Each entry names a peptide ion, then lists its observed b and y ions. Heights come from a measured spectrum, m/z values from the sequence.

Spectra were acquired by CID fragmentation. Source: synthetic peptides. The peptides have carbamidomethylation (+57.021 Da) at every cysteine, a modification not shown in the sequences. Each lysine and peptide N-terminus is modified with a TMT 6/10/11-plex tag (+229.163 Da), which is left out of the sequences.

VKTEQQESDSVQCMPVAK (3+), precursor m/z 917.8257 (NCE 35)
322.221 = 0.020 "y4²⁺"
329.239 = 0.020 "b1"
343.752 = 0.020 "b2²⁺"
376.276 = 0.170 "y1"
387.741 = 0.010 "y5²⁺"
447.313 = 0.150 "y2"
458.797 = 0.030 "b4²⁺"
522.826 = 0.050 "b5²⁺"
531.786 = 0.030 "y7²⁺"
546.381 = 0.040 "y3"
581.320 = 0.010 "y8²⁺"
586.856 = 0.080 "b6²⁺"
643.434 = 1.000 "y4"
651.377 = 0.140 "b7²⁺"
686.497 = 0.050 "b2"
694.893 = 0.060 "b8²⁺"
725.865 = 0.030 "y11²⁺"
752.406 = 0.720 "b9²⁺"
774.474 = 0.220 "y5"
787.544 = 0.070 "b3"
790.387 = 0.020 "y12²⁺"
795.922 = 0.290 "b10²⁺"
845.457 = 0.470 "b11²⁺"
854.416 = 0.040 "y13²⁺"
909.486 = 0.260 "b12²⁺"
934.505 = 0.200 "y6"
989.501 = 0.530 "b13²⁺"
1044.645 = 0.050 "b5"
1055.021 = 0.470 "b14²⁺"
1062.564 = 0.220 "y7"
1103.548 = 0.030 "b15²⁺"
1153.082 = 0.130 "b16²⁺"
1161.632 = 0.040 "y8"
1172.704 = 0.030 "b6"
1188.601 = 0.050 "b17²⁺"
1212.119 = 0.010 "y17²⁺"
1248.664 = 0.170 "y9"
1301.747 = 0.060 "b7"
1363.691 = 0.030 "y10"
1388.779 = 0.020 "b8"
1450.723 = 0.030 "y11"
1503.806 = 0.040 "b9"
1579.766 = 0.020 "y12"
1590.838 = 0.020 "b10"
1689.906 = 0.060 "b11"
1817.964 = 0.010 "b12"

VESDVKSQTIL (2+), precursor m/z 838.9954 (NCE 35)
329.239 = 0.070 "b1"
458.281 = 0.120 "b2"
545.313 = 0.040 "b3"
558.837 = 0.210 "b6²⁺"
602.353 = 0.100 "b7²⁺"
660.340 = 0.500 "b4"
666.382 = 0.440 "b8²⁺"
674.880 = 0.020 "y10²⁺"
716.906 = 1.000 "b9²⁺"
759.409 = 0.430 "b5"
773.448 = 0.880 "b10²⁺"
918.582 = 0.090 "y6"
1017.651 = 0.400 "y7"
1116.667 = 0.050 "b6"
1132.677 = 0.040 "y8"
1203.698 = 0.020 "b7"
1219.710 = 0.150 "y9"
1331.757 = 0.020 "b8"
1348.752 = 0.150 "y10"

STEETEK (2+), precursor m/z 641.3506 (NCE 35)
317.202 = 0.290 "b1"
376.276 = 0.870 "y1"
418.250 = 0.200 "b2"
483.253 = 0.030 "y6²⁺"
505.318 = 0.280 "y2"
547.292 = 0.800 "b3"
606.366 = 1.000 "y3"
676.335 = 0.630 "b4"
735.409 = 0.700 "y4"
777.383 = 0.240 "b5"
864.451 = 0.500 "y5"
906.425 = 0.950 "b6"
965.499 = 0.630 "y6"

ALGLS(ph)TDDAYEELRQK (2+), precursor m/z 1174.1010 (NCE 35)
376.276 = 0.200 "y1"
414.291 = 0.130 "b2"
471.313 = 0.100 "b3"
504.334 = 0.050 "y2"
584.397 = 0.190 "b4"
633.356 = 0.030 "y8²⁺"
660.435 = 0.080 "y3"
690.870 = 0.080 "y9²⁺"
748.383 = 0.030 "y10²⁺"
751.395 = 0.010 "b5"
773.519 = 0.320 "y4"
798.907 = 0.030 "y11²⁺"
852.443 = 0.050 "b6"
882.406 = 0.050 "y12²⁺"
902.562 = 0.270 "y5"
922.437 = 0.070 "b14²⁺"
938.948 = 0.050 "y13²⁺"
967.470 = 0.260 "b7"
986.467 = 0.320 "b15²⁺"
1024.001 = 0.120 "y15²⁺"
1031.605 = 0.150 "y6"
1082.497 = 0.340 "b8"
1153.534 = 0.220 "b9"
1194.668 = 0.110 "y7"
1265.705 = 1.000 "y8"
1316.597 = 0.060 "b10"
1380.732 = 0.650 "y9"
1445.640 = 0.040 "b11"
1495.759 = 0.140 "y10"
1574.682 = 0.040 "b12"
1596.807 = 0.150 "y11"
1687.766 = 0.040 "b13"
1763.805 = 0.030 "y12"
1843.868 = 0.030 "b14"
1933.911 = 0.030 "y14"
1971.926 = 0.030 "b15"

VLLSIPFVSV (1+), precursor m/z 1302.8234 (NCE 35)
442.323 = 0.060 "b2"
548.308 = 0.040 "y5"
555.407 = 0.110 "b3"
642.439 = 0.220 "b4"
748.424 = 0.010 "y7"
755.523 = 0.400 "b5"
852.576 = 0.020 "b6"
861.508 = 0.050 "y8"
974.592 = 0.020 "y9"
999.644 = 0.140 "b7"
1098.712 = 0.370 "b8"
1185.745 = 1.000 "b9"

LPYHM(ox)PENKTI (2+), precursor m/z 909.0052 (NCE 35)
343.254 = 0.420 "b1"
440.307 = 0.020 "b2"
590.407 = 0.050 "y3"
603.370 = 0.130 "b3"
607.824 = 0.110 "y8²⁺"
689.355 = 0.020 "y9²⁺"
704.450 = 0.170 "y4"
737.882 = 1.000 "y10²⁺"
740.429 = 0.320 "b4"
792.934 = 0.160 "b9²⁺"
833.493 = 0.040 "y5"
843.458 = 0.200 "b10²⁺"
887.465 = 0.330 "b5"
930.546 = 0.930 "y6"
1077.581 = 0.190 "y7"
1113.560 = 0.080 "b7"
1214.640 = 0.080 "y8"
1227.603 = 0.020 "b8"
1377.703 = 0.020 "y9"
1474.756 = 0.520 "y10"

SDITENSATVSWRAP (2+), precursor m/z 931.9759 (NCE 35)
343.209 = 0.024 "y3"
432.229 = 0.047 "b2"
545.313 = 0.012 "b3"
616.320 = 0.035 "y5"
646.361 = 0.024 "b4"
715.389 = 0.024 "y6"
773.878 = 0.047 "y14²⁺"
775.404 = 0.035 "b5"
816.436 = 0.047 "y7"
838.926 = 0.106 "b13²⁺"
874.444 = 1.000 "b14²⁺"
887.473 = 0.047 "y8"
889.446 = 0.024 "b6"
976.478 = 0.012 "b7"
1047.516 = 0.012 "b8"
1088.548 = 0.035 "y10"
1148.563 = 0.012 "b9"
1247.632 = 0.012 "b10"
1318.639 = 0.035 "y12"
1334.664 = 0.012 "b11"
1431.723 = 0.059 "y13"

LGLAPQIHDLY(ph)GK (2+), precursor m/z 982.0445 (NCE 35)
343.254 = 0.130 "b1"
376.276 = 0.270 "y1"
400.276 = 0.230 "b2"
433.297 = 0.150 "y2"
513.360 = 0.590 "b3"
530.329 = 0.010 "b8²⁺"
577.794 = 0.020 "y7²⁺"
584.397 = 0.960 "b4"
587.843 = 0.050 "b9²⁺"
641.823 = 0.040 "y8²⁺"
644.385 = 0.050 "b10²⁺"
676.327 = 0.160 "y3"
681.450 = 0.030 "b5"
690.350 = 0.190 "y9²⁺"
725.868 = 0.020 "y10²⁺"
782.410 = 0.040 "y11²⁺"
789.411 = 0.650 "y4"
794.410 = 0.020 "b12²⁺"
809.508 = 0.250 "b6"
810.921 = 0.250 "y12²⁺"
904.438 = 0.670 "y5"
922.592 = 0.420 "b7"
1041.497 = 0.420 "y6"
1059.651 = 0.220 "b8"
1154.581 = 0.170 "y7"
1174.678 = 0.590 "b9"
1282.639 = 0.200 "y8"
1287.762 = 0.130 "b10"
1379.692 = 1.000 "y9"
1450.729 = 0.200 "y10"
1530.792 = 0.050 "b11"
1563.813 = 0.050 "y11"
1587.813 = 0.120 "b12"
1620.835 = 0.080 "y12"